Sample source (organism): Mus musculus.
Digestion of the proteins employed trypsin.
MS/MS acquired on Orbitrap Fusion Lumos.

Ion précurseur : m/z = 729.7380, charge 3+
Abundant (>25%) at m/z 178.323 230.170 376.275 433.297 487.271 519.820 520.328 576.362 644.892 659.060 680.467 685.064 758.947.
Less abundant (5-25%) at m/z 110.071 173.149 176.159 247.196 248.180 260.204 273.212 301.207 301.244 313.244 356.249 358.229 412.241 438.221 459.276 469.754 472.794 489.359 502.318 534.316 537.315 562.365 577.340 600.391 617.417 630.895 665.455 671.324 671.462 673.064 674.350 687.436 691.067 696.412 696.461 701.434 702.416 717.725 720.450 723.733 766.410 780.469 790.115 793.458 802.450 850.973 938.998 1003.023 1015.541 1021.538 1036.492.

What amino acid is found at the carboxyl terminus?
K (lysine).

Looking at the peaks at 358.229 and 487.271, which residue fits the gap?
With a residue mass of 129.043, glutamate (E) matches the gap of 129.042.

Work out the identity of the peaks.
376.28 y1 +K(tmt) | 433.30 y2 +G | 520.33 y3 +S | 671.32 y4 +C(triox) | 1036.49 y7 +HLD | 802.45 y10++ +PK(tmt)I | 850.97 y11++ +P | 358.23 b1 +(tmt)-Q | 487.27 b2 +E | 519.82 b5++ +PPK(tmt) | 576.36 b6++ +I | 644.89 b7++ +H | 701.43 b8++ +L | 758.95 b9++ +D | 502.32 y3-H2O | 459.28 a2 | 723.73 parent-H2O+++ | 665.46 internal-PPK(tmt)I | 110.07 H immonium | 230.17 intact tag

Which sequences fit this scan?
  (tmt)-QEPPK(tmt)IHLDC(triox)SGK(tmt) (0.90)